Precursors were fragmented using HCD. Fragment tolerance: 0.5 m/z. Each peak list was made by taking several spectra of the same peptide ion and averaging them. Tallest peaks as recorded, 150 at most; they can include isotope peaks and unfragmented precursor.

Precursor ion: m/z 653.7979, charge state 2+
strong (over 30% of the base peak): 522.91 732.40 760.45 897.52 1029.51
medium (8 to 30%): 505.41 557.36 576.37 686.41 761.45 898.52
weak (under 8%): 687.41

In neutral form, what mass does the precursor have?
Neutral mass: 1305.581 Da; formula: (m/z − 1.00728) × 2.

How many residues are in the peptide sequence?
It has 11 residues.

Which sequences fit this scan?
  FDFHGQPAEMK - firm, 99%

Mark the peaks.
760.45 y7
732.40 b6
522.91 y9^2
1029.51 b9
897.52 y8
761.45 y7 isotope
576.37 a5
898.52 y8 isotope
686.41 y6-17
557.36 y5-18
687.41 y6-17 isotope

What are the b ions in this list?
b6 and b9.

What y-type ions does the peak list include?
y7, y8 and y9.

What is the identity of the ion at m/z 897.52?
The ion observed at m/z 897.52 is y8. It represents the last 8 residues (HGQPAEMK), charge 1+.